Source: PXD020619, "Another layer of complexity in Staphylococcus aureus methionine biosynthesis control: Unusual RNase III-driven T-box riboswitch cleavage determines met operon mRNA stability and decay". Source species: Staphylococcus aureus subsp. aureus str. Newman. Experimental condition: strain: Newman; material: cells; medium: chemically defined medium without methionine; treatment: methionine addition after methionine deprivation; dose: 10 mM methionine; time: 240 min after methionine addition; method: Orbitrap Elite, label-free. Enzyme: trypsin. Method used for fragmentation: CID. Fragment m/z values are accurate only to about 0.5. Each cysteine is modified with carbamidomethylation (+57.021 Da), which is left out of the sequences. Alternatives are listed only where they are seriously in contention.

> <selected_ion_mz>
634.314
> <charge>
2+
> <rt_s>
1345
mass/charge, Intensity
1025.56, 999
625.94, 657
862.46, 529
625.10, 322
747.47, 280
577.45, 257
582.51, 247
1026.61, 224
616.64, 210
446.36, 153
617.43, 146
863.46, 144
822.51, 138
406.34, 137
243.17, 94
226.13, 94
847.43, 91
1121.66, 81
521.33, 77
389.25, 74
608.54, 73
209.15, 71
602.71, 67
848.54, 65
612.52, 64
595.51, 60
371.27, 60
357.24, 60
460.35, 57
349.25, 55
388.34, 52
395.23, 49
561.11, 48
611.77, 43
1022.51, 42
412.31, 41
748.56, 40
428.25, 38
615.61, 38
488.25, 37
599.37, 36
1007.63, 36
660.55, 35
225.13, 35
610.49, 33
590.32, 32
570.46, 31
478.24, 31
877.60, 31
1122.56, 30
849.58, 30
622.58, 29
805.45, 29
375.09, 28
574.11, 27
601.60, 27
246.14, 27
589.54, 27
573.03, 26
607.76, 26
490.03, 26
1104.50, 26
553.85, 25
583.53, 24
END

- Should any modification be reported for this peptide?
  Modifications to report: none.

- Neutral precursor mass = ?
  1266.613 Da, which is the difference m/z − 1.00728 multiplied by 2.

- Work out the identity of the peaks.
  {"246.14": "y2 +VK", "446.36": "y4 +EA", "660.55": "y6 +VD", "747.47": "y7 +S", "862.46": "y8 +D", "1025.56": "y9 +Y", "577.45": "y10(2+) +K", "243.17": "b2 +NK", "406.34": "b3 +Y", "521.33": "b4 +D", "822.51": "b7 +SVD", "1022.51": "b9 +EA", "1121.66": "b10 +V", "428.25": "y4-H2O", "1007.63": "y9-H2O", "225.13": "b2-H2O", "226.13": "b2-NH3", "388.34": "b3-H2O", "389.25": "b3-NH3", "590.32": "b5-H2O", "805.45": "b7-NH3", "1104.50": "b10-NH3", "625.10": "precursor-H2O(2+)", "748.56": "y7 13C", "863.46": "y8 13C", "1026.61": "y9 13C", "1122.56": "b10 13C"}

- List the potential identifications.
  NKYDSVDEAVK
Posterior probability: 99%

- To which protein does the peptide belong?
  Holliday junction branch migration complex subunit RuvA (ruvA, A6QHI4), residues 182 to 192.

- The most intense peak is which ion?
  The m/z 1025.56 peak is y9, meaning the last 9 residues (YDSVDEAVK), charge 1+.